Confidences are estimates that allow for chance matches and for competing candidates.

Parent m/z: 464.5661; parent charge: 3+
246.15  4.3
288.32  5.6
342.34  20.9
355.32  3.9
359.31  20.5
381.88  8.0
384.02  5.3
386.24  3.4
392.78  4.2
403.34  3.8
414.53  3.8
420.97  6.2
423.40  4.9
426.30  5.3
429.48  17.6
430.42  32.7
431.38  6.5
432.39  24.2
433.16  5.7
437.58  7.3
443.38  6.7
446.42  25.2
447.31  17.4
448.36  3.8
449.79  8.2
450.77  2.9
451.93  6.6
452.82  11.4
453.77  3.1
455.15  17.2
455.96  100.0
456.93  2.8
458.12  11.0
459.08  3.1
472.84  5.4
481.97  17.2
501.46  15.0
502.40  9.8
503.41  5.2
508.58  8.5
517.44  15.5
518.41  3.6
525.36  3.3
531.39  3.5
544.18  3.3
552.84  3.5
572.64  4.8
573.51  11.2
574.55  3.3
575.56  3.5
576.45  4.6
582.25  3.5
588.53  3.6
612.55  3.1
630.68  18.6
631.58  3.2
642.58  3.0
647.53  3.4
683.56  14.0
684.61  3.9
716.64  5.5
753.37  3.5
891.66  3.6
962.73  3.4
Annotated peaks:
288.32  y2
359.31  y3
430.42  y4
501.46  y5
647.53  b5
381.88  b6++
446.42  b7++
481.97  b8++
517.44  b9++
552.84  b10++
342.34  y3-NH3
508.58  b9-H2O++
431.38  y4 iso1
Best hit: LKEM[Oxidation]EDEAAALR
Estimated probability: 99%
Modified residues: oxidation on M4 | Formula: C57H98N16O22S | Calculated mass: 1390.6762 Da | Matched intensity: 30% | Backbone bonds with an ion: 6 of 11 | Precursor neutral mass: 1390.676 Da | Order not shown by the fragments: L1-E5, L11-R12

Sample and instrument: Source organism: Selaginella moellendorffii. Recorded for this sample: run type: fraction series; material: green tissue; extract: native protein extract, size exclusion chromatography; fraction: SEC fraction 12. For digestion, trypsin was used. Instrument = Orbitrap Fusion Lumos. Fragment m/z values are accurate only to about 0.5.